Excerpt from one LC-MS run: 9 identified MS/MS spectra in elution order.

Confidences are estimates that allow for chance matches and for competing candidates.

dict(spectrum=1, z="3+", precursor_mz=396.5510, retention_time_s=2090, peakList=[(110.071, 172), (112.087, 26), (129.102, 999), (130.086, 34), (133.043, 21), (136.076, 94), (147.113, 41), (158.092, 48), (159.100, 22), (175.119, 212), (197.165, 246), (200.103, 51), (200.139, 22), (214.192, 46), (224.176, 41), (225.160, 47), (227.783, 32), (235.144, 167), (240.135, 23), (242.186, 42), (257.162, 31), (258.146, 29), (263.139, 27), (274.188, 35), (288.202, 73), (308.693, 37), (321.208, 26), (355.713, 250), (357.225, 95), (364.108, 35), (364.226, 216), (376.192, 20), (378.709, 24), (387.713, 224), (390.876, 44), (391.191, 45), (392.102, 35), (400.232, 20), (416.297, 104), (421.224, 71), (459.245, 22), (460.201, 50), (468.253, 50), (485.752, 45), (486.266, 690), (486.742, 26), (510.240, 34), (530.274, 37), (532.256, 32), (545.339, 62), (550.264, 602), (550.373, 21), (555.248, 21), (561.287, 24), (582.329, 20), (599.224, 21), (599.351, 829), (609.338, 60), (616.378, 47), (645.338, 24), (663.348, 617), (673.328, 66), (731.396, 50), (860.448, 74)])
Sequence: KAQEDAEKLR - very strong
Peak labels: imm(R-NH3) at 112.087; y1-NH3 at 158.092; y1 at 175.119; b2 at 200.139; y2 at 288.202; y5++ at 308.693; precursor-NH3+++ at 390.876; y3 at 416.297; y8-H2O++ at 485.752; y9++ at 530.274; y4 at 545.339; y5-NH3 at 599.351; y5 at 616.378; y7 at 860.448

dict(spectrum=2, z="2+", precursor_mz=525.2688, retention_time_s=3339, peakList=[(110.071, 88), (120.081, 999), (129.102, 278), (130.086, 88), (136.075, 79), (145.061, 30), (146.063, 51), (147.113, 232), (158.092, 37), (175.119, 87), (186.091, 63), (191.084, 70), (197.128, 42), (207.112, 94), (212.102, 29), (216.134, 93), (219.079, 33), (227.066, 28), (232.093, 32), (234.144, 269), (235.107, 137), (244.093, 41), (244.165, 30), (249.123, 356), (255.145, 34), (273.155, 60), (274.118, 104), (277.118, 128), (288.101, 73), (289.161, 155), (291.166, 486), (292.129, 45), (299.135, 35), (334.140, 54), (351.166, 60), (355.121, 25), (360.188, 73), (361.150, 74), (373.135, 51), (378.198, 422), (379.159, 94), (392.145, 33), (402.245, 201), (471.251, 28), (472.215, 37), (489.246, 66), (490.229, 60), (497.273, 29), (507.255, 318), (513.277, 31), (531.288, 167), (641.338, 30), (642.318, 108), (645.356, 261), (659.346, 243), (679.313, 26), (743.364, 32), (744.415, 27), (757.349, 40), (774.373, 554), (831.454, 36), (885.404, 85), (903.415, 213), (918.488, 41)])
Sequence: MSSVPNSLSK - very strong
Peak labels: y1-H2O at 129.102; y1-NH3 at 130.086; y1 at 147.113; a2 at 191.084; y2-H2O at 216.134; b2 at 219.079; y2 at 234.144; b3-H2O at 288.101; int. PNS at 299.135; y6 at 645.356; y8 at 831.454; b9-H2O at 885.404; b9 at 903.415; y9 at 918.488
Looks chimeric with: FEDQELGGR [z=2] - y1 at 175.119; b2 at 277.118; y3 at 289.161; b3 at 392.145; y4 at 402.245; y5 at 531.288; y6 at 659.346; y7 at 774.373

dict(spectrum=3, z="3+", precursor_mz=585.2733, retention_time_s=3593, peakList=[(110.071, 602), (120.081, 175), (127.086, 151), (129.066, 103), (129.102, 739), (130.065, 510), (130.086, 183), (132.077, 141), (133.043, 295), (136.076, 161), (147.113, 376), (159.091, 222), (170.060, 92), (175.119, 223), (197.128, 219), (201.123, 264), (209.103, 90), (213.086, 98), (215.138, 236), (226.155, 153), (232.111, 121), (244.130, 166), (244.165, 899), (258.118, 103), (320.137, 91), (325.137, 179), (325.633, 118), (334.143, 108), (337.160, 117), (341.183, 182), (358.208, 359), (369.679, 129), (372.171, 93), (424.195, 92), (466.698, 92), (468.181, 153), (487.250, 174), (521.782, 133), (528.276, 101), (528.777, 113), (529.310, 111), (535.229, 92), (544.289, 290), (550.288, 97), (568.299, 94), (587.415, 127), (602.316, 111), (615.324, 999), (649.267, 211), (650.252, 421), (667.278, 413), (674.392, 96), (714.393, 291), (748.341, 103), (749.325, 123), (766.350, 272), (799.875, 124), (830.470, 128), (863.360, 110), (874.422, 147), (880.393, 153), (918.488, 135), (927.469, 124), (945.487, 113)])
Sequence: QAHSQDVNC[+57.0215]VAWNPK - very strong
Peak labels: imm(H) at 110.071; y1-H2O at 129.102; y1-NH3 at 130.086; imm(C(cam)) at 133.043; y1 at 147.113; imm(W) at 159.091; int. AH at 209.103; y2-H2O at 226.155; y2 at 244.165; b3-NH3 at 320.137; b6-H2O++ at 325.137; b6-NH3++ at 325.633; b6++ at 334.143; b3 at 337.160; y3-NH3 at 341.183; y3 at 358.208; b4 at 424.195; int. HSQD at 468.181; b5-NH3 at 535.229; y4 at 544.289; y5 at 615.324; b6-H2O at 649.267; b6-NH3 at 650.252; b6 at 667.278; y6 at 714.393; b7-H2O at 748.341; b7-NH3 at 749.325; b7 at 766.350; b8-NH3 at 863.360; y7 at 874.422; b8 at 880.393

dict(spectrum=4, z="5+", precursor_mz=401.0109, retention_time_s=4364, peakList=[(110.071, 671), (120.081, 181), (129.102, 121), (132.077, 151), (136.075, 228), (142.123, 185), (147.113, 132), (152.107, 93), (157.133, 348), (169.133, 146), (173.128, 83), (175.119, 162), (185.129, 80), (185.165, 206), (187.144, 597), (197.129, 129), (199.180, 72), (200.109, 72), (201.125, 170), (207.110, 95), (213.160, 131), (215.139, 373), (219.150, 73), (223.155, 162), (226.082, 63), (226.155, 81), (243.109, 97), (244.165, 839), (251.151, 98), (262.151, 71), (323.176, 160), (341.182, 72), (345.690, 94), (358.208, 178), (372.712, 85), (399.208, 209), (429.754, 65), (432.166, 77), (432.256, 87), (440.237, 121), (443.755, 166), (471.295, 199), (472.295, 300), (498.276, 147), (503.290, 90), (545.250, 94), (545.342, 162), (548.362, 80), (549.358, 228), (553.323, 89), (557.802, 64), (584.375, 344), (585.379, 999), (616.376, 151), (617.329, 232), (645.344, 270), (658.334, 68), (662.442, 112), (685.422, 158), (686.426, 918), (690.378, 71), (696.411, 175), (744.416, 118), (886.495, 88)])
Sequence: VPYYNIHPMPVHLHQR - strong
Peak labels: imm(H) at 110.071; imm(Y) at 136.075; a2 at 169.133; y1 at 175.119; b2 at 197.129; y5++ at 345.690; y3 at 440.237; y7++ at 443.755; y4 at 553.323; y9++ at 557.802; y5 at 690.378; y7 at 886.495
Looks chimeric with: NQVLVFVHSR [z=3] - b2 at 243.109; y2 at 262.151; y3 at 399.208; y4 at 498.276; y5 at 645.344; y6 at 744.416

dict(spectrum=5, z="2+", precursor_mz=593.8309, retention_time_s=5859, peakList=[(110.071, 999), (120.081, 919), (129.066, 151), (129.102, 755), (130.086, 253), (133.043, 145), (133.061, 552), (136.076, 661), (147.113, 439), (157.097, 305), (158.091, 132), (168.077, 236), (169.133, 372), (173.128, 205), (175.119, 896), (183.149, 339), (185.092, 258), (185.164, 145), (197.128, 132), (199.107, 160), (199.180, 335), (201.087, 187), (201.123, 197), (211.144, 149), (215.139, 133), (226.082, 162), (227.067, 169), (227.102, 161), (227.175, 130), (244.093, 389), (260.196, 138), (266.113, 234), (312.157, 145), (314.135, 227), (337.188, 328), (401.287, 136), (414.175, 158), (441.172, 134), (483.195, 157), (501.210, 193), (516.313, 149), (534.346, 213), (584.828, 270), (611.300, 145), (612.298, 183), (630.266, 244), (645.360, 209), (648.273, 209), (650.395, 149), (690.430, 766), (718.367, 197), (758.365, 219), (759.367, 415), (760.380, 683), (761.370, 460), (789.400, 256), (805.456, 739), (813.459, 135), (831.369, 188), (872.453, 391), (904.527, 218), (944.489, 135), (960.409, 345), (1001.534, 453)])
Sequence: QGPVDGVFLVR - very strong
Peak labels: imm(F) at 120.081; a2 at 158.091; b2-H2O at 168.077; y1 at 175.119; b3-NH3 at 266.113; int. PVD at 312.157; y4 at 534.346; precursor-H2O++ at 584.828; y6 at 690.430; y7 at 805.456; y8 at 904.527

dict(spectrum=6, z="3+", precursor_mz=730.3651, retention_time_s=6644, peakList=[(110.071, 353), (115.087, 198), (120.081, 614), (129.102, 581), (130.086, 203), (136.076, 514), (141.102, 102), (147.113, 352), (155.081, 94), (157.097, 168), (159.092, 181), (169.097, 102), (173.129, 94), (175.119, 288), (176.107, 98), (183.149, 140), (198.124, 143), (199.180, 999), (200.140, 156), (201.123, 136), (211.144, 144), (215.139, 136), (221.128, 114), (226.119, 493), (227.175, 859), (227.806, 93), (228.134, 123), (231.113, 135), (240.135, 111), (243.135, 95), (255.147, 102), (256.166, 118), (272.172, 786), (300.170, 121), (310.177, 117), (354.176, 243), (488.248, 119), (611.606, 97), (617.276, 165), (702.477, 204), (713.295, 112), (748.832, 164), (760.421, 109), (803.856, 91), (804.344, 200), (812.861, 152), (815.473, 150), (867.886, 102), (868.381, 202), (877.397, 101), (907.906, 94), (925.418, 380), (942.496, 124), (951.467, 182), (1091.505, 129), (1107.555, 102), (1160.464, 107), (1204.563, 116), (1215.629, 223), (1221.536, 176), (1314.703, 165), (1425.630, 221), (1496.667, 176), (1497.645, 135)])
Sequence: LLLPQQAGFGEC[+57.0215]DRFFYK - very strong
Peak labels: imm(F) at 120.081; y1-H2O at 129.102; y1-NH3 at 130.086; imm(Y) at 136.076; y1 at 147.113; int. LP-CO at 183.149; int. PQ-CO at 198.124; a2 at 199.180; int. LP at 211.144; int. PQ at 226.119; b2 at 227.175; y2 at 310.177; int. PQQ at 354.176; y12++ at 748.832; y5 at 760.421; y13-H2O++ at 803.856; y13-NH3++ at 804.344; y13++ at 812.861; y14-H2O++ at 867.886; y14-NH3++ at 868.381; y15++ at 925.418; y9 at 1221.536; y11 at 1425.630; y12 at 1496.667

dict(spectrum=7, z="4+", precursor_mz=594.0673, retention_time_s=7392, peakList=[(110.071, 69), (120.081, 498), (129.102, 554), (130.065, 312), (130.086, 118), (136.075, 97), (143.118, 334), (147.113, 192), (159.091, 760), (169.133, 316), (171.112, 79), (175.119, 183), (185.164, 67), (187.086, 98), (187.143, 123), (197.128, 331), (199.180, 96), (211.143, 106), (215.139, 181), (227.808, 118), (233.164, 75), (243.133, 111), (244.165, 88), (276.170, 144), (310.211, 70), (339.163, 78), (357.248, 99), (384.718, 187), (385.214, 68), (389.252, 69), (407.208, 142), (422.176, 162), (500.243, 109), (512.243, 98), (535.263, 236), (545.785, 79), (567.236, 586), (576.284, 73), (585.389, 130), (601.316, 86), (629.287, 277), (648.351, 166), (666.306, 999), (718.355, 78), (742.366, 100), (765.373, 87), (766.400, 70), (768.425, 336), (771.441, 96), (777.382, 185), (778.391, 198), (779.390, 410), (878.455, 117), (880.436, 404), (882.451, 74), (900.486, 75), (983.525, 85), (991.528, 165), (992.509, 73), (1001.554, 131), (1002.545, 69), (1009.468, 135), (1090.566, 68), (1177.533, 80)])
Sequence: ERVDELTTDLEILKAEIEEK - strong
Peak labels: y1-H2O at 129.102; y2-NH3++ at 130.065; y1-NH3 at 130.086; y1 at 147.113; b3 at 385.214; b4 at 500.243; b5 at 629.287; y6 at 718.355; b6 at 742.366

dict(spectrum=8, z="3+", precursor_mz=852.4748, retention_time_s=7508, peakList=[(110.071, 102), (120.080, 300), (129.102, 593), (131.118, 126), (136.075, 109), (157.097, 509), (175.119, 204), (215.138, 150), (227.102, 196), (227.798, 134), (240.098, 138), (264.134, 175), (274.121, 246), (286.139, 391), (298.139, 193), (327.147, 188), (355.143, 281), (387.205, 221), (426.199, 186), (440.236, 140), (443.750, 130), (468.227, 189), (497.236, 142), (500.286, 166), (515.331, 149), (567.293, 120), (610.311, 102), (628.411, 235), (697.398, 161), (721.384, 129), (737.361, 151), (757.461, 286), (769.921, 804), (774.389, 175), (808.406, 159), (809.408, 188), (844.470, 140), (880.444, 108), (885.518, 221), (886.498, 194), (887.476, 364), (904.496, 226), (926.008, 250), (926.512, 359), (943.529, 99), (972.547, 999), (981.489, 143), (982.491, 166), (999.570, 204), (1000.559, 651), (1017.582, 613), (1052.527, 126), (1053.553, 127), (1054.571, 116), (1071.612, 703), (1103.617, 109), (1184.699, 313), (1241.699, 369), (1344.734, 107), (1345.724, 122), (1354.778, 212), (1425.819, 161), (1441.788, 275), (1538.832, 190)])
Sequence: QQLNIHGLLPPC[+57.0215]IVSQELQVLR - very strong
Peak labels: imm(H) at 110.071; y1 at 175.119; b2-NH3 at 240.098; int. C[+57.0215]I at 274.121; int. PPC[+57.0215] at 355.143; b7-H2O++ at 387.205; b8-H2O++ at 443.750; int. LPPC[+57.0215] at 468.227; b9-H2O++ at 500.286; y4 at 515.331; int. PPC[+57.0215]IV at 567.293; y5 at 628.411; y12++ at 721.384; y6 at 757.461; y13++ at 769.921; b7-NH3 at 774.389; y7 at 885.518; b8-H2O at 886.498; b8-NH3 at 887.476; b8 at 904.496; y8 at 972.547; b9-H2O at 999.570; b9-NH3 at 1000.559; b9 at 1017.582; y9-NH3 at 1054.571; y9 at 1071.612; y10 at 1184.699; y11 at 1344.734; y12 at 1441.788; y13 at 1538.832
Looks chimeric with: GVEITGFPEAQALGLQVFHAGTALK [z=3] - b2 at 157.097; b3 at 286.139; y7 at 697.398; y8 at 844.470; y9 at 943.529; y12 at 1241.699; y13 at 1354.778; y14 at 1425.819

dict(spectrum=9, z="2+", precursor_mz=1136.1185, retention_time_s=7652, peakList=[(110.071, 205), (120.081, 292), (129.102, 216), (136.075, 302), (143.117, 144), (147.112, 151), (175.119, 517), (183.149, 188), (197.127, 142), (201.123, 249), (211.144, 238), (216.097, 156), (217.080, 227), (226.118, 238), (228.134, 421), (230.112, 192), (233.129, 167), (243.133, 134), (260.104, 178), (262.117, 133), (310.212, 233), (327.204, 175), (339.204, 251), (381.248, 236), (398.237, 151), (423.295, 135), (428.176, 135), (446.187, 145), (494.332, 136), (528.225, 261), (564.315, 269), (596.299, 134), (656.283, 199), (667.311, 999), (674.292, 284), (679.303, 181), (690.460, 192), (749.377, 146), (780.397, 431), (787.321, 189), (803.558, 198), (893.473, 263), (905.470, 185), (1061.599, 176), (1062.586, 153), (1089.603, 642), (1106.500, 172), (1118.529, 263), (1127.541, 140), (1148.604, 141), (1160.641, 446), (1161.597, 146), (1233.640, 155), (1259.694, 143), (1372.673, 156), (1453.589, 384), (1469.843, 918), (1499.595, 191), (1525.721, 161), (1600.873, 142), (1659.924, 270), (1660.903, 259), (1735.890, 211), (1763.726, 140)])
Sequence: VQVALEELQDLKGVWSELSK - strong
Peak labels: y1-H2O at 129.102; y1 at 147.112; b2 at 228.134; b3 at 327.204; b4 at 398.237; y6 at 749.377; y8 at 905.470

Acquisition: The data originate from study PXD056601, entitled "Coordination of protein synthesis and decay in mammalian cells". The material is from Mus musculus. Digested with trypsin. Which instrument and fragmentation? Orbitrap Exploris 480 and HCD.